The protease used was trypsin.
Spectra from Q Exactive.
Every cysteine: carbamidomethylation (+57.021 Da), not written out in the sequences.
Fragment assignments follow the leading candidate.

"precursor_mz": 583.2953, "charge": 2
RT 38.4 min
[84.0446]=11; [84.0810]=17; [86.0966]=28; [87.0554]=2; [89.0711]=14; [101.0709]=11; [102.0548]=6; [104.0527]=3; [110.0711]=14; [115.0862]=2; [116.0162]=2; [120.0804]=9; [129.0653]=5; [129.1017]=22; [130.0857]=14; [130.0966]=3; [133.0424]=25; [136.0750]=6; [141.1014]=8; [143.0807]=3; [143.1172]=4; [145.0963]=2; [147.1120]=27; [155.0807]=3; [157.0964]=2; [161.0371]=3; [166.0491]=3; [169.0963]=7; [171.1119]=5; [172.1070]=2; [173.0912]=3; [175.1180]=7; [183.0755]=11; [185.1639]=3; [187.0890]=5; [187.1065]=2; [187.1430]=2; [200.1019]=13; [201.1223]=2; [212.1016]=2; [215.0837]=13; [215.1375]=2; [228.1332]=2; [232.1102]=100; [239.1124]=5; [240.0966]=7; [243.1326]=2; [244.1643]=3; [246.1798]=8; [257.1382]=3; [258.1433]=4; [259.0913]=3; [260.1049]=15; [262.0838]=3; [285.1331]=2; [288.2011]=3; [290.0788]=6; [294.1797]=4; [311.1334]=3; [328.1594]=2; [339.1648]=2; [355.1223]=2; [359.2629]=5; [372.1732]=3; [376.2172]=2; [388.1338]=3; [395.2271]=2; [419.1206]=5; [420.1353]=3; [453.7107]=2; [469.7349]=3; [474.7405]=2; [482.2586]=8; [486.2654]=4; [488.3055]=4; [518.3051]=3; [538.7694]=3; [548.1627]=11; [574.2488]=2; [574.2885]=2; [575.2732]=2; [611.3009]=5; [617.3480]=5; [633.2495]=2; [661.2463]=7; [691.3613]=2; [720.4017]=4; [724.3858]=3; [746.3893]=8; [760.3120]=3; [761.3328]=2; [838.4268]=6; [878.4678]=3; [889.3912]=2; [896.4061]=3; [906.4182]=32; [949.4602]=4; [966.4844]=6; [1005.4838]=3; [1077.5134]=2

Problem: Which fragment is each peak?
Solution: 147.11 y1; 294.18 y2; 395.23 y3; 482.26 y4; 611.30 y5; 724.39 y6; 838.43 y7; 966.48 y8; 200.10 b2; 328.16 b3; 129.10 y1-H2O; 130.09 y1-NH3; 949.46 y8-NH3; 474.74 y8-H2O++; 1077.51 y9-NH3; 538.77 y9-H2O++; 183.08 b2-NH3; 311.13 b3-NH3; 172.11 a2; 574.29 prec-H2O++; 84.04 Imm-E-H2O; 84.08 Imm-K-NH3; 86.10 Imm-L/I; 87.06 Imm-N; 101.07 Imm-Q; 102.05 Imm-E; 120.08 Imm-F

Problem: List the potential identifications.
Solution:
- AQQNLESTFK - secure
Apparently also in the isolation window: CVCEEELVK [z=2] - 246.18 y2; 260.10 b2; 359.26 y3; 420.14 b3; 488.31 y4; 617.35 y5; 746.39 y6; 906.42 y7; 1005.48 y8